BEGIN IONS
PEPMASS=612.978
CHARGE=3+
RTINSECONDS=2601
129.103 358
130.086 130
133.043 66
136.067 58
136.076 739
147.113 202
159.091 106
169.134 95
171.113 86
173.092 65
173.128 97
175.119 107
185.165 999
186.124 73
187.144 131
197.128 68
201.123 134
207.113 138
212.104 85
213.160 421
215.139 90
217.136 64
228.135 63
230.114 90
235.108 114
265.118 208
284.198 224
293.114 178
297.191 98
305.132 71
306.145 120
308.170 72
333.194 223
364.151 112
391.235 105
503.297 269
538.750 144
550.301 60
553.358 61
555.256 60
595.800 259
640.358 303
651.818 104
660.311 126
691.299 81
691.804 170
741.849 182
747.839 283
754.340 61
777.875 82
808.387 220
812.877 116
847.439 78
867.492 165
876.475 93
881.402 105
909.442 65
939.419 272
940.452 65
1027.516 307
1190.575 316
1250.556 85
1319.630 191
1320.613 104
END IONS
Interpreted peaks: 147.113 (y1); 333.194 (y2); 503.297 (y4); 640.358 (y5); 867.492 (y7); 1027.516 (y8); 1190.575 (y9); 595.800 (y9++); 1319.630 (y10); 660.311 (y10++); 741.849 (y11++); 812.877 (y13++); 213.160 (b2); 284.198 (b3); 129.103 (y1-H2O); 130.086 (y1-NH3); 185.165 (a2); 171.113 (int(VA)); 207.113 (int(AY-CO)); 228.135 (int(NL)); 235.108 (int(AY)); 265.118 (int(YE-CO)); 293.114 (int(YE)); 306.145 (int(AAY)); 308.170 (int(LHG)); 364.151 (int(AYE)); 133.043 (C(cam) immonium); 136.076 (Y immonium); 159.091 (W immonium)
Proposed peptide: LVAAYEYC[+57.0215]NLHGLWK
Conf.: 99%
Elemental formula: C86H125N21O22S | Bonds covered: 11 of 14 | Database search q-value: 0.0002 | Protein: Putative superoxide reductase (HMP0721_1220, E6MGT7) | Taxon: Pseudoramibacter alactolyticus | Observed mass: 1835.912 Da

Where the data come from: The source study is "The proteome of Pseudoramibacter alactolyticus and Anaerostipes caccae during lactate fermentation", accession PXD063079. Species listed for the study: Anaerostipes caccae and Pseudoramibacter alactolyticus. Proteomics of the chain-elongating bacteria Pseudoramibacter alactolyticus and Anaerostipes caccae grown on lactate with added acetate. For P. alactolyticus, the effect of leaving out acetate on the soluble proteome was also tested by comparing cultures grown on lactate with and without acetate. Conditions of this sample: material: cells; time: mid-exponential phase. The digesting enzyme was trypsin. The measurements used Q Exactive as the mass spectrometer and HCD for fragmentation.